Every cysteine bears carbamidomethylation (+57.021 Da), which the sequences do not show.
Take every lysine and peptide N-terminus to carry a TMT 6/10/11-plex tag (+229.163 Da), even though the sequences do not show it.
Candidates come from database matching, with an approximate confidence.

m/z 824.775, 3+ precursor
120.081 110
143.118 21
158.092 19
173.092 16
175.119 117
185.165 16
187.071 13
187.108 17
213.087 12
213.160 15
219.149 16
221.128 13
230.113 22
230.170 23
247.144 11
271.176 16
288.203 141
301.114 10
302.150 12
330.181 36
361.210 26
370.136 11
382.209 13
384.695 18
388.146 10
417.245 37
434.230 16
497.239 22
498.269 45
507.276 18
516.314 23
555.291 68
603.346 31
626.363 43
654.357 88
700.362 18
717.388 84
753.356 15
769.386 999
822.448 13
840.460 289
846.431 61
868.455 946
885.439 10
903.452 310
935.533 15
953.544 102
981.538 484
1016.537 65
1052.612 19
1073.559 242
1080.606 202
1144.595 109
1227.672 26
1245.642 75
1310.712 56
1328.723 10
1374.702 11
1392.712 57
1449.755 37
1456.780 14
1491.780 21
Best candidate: MHGVDVIVFTAGIGENSVEIR (0.99)
Calculated mass: 2471.3045 Da
Explained intensity: 95%
Bond coverage: 20 of 20
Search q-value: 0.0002
Source protein: Acetate kinase (ackA, Q931P6)
Measured neutral mass: 2471.303 Da
Order not shown by the fragments: none
Annotation:
mz,ion
120.081,imm. F
158.092,y1-17
173.092,internal-TA
175.119,y1
185.165,internal-VI-28
187.071,internal-GE
187.108,internal-SV
213.160,internal-VI
219.149,internal-VF-28
230.113,internal-TAG
230.170,intact tag
247.144,internal-VF
271.176,y2-17
288.203,y2
301.114,internal-GEN
361.210,b1
388.146,internal-GENS
417.245,y3
498.269,b2
516.314,y4
555.291,b3
603.346,y5
626.363,a4
654.357,b4
700.362,y6-17
717.388,y6
769.386,b5
840.460,a6
846.431,y7
868.455,b6
885.439,y8-18
903.452,y8
953.544,a7
981.538,b7
1016.537,y9
1052.612,a8
1073.559,y10
1080.606,b8
1144.595,y11
1227.672,b9
1245.642,y12
1310.712,b10-18
1328.723,b10
1374.702,y13-18
1392.712,y13
1456.780,b12
1491.780,y14

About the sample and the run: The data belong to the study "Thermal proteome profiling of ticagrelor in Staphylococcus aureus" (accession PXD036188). Source species: Staphylococcus aureus. Experimental condition: tmt mix: ticagrelor doses and temperatures (2D thermal proteome profiling). The protein sample was treated with trypsin for digestion. Note that the instrument was Q Exactive.